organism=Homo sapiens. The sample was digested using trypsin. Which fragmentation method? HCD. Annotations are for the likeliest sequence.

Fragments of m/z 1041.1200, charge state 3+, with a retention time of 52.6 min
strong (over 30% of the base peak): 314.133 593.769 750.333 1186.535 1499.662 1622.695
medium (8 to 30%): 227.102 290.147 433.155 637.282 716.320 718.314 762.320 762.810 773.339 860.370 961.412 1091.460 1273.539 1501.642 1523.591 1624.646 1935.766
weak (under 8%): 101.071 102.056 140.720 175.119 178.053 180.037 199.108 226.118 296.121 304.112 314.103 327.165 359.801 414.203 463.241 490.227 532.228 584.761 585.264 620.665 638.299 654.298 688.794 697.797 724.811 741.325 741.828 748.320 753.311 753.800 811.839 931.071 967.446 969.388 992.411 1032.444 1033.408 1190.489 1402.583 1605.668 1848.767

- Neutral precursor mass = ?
  3120.338 Da. Working: subtract the proton mass 1.00728 from the m/z, then multiply by 3.

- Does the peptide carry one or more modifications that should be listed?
  Yes, namely deamidation on N28.

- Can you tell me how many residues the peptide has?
  29 amino acid residues.

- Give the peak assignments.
  y1 175.119, y2 290.147, y4 490.227, y6 716.320, y7 773.339, y8 860.370, y9 961.412, y11 1186.535, y11(2+) 593.769, y12(2+) 637.282, y13 1402.583, y14 1499.662, y14(2+) 750.333, b3 304.112, b4 433.155, b5 532.228, b9 969.388, b13(2+) 697.797, b14(2+) 762.320, b15 1622.695, b15(2+) 811.839, b17 1848.767, y11-H2O(2+) 584.761, y11-NH3(2+) 585.264, y14-H2O(2+) 741.325, y14-NH3(2+) 741.828, b13-H2O(2+) 688.794, b14-H2O(2+) 753.311, b14-NH3(2+) 753.800, b15-NH3 1605.668, int PE-CO 199.108, int PQ 226.118, int PE 227.102, int PES-H2O 296.121, int PES 314.133, int PQT 327.165, Imm-Q 101.071, Imm-E 102.056

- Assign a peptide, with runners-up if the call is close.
  - SSEEVDGQHPAQEEVPESPQTSGPEAEN[Deamidated]R (confidence 99%)

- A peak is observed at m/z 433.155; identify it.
  m/z 433.155, ion b4, the first 4 residues (SSEE), charge 1+.

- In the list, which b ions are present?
  b3, b4, b5, b9, b13, b14, b15 and b17.

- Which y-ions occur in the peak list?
  y1, y2, y4, y6, y7, y8, y9, y11, y12, y13 and y14.

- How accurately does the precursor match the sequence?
  Calculated m/z 1041.1203 implies an error of -0.3 ppm.